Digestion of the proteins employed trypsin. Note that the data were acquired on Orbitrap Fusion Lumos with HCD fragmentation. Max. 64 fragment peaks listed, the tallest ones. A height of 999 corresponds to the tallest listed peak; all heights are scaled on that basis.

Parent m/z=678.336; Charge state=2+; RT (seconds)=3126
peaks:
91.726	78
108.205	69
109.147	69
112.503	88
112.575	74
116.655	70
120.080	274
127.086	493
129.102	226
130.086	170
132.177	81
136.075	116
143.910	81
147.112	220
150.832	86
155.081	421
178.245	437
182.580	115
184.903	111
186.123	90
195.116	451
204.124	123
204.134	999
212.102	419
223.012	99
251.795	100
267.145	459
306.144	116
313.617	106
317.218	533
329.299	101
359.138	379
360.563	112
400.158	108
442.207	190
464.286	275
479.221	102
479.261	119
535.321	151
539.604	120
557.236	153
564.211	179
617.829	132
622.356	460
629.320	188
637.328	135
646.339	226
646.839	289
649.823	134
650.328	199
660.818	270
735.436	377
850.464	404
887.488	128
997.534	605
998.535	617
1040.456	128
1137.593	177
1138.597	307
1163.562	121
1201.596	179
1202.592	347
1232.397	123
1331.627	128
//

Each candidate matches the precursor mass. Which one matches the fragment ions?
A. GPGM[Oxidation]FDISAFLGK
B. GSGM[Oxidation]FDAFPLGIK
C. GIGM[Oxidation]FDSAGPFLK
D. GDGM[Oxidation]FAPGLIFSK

Which one? A, GPGM[Oxidation]FDISAFLGK.

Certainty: very high
Fragment ions: y1 +K = 147.112; y2 +G = 204.134; y3 +L = 317.218; y4 +F = 464.286; y5 +A = 535.321; y6 +S = 622.356; y7 +I = 735.436; y8 +D = 850.464; y9 +F = 997.534; y11 +GM[Oxidation] = 1201.596; y12²⁺ +P = 649.823; b2 +GP = 155.081; b3 +G = 212.102; b4 +M[Oxidation] = 359.138; y1-H2O = 129.102; y1-NH3 = 130.086; y2-H2O = 186.123; y11-CH4SO = 1137.593; y12-CH4SO²⁺ = 617.829; b5-CH4SO = 442.207; b6-CH4SO = 557.236; a2 = 127.086; prec-CH4SO²⁺ = 646.339; SAF internal = 306.144; PGM[Oxidation]FD internal = 564.211; immonium F = 120.080; prec-CH4SO²⁺ isotope = 646.839; y12²⁺ isotope = 650.328; y9 isotope = 998.535